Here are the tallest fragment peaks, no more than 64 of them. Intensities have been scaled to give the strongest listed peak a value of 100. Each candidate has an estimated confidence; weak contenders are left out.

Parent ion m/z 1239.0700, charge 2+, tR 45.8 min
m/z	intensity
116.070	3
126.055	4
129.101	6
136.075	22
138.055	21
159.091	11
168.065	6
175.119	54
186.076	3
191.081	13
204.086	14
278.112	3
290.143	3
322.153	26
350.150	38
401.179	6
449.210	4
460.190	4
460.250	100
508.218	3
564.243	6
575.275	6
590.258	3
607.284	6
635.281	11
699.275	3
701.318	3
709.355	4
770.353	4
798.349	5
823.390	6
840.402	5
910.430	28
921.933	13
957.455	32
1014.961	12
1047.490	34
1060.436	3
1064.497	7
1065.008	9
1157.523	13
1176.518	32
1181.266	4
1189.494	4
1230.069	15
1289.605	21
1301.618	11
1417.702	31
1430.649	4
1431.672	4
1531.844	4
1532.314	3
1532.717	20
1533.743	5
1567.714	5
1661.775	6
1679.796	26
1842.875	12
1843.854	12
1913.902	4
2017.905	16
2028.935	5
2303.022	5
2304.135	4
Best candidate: YWVDAYFDKIEHSTFDGLDR, probability 99%
PTMs: none; Error: -3.3 ppm; Intensity explained: 83%; Backbone bonds with an ion: 17 of 19; From protein: Low-density lipoprotein receptor-related protein 2 (LRP2, P98164); Organism: Homo sapiens; Measured neutral mass: 2476.125 Da
Interpreted peaks: 136.075: Y immonium; 159.091: W immonium; 175.119: y(1); 290.143: y(2); 322.153: a(2); 350.150: b(2); 401.179: internal WVD; 449.210: b(3); 460.250: y(4); 564.243: b(4); 575.275: y(5); 607.284: a(5); 635.281: b(5); 709.355: y(12) 2+; 770.353: a(6); 798.349: b(6); 823.390: y(7); 840.402: y(14) 2+; 910.430: y(8); 921.933: y(15) 2+; 957.455: y(16) 2+; 1014.961: y(17) 2+; 1047.490: y(9); 1060.436: b(8); 1064.497: y(18) 2+; 1157.523: y(19) 2+; 1176.518: y(10); 1230.069: parent-H2O 2+; 1289.605: y(11); 1301.618: b(10); 1417.702: y(12); 1430.649: b(11); 1532.717: y(13); 1567.714: b(12); 1661.775: y(14)-H2O; 1679.796: y(14); 1842.875: y(15); 1913.902: y(16); 2017.905: b(16); 2028.935: y(17); 2303.022: b(19)

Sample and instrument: The sample analysed here came from Homo sapiens. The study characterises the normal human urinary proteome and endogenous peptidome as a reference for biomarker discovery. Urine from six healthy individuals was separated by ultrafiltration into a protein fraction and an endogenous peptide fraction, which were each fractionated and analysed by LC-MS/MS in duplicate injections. The sample: material: urine; clinical group: healthy; extract: protein fraction (ultrafiltration retentate, digested); fraction: fraction 7-9; method: LC-MS/MS, Q Exactive. MS2 fragmentation method: HCD.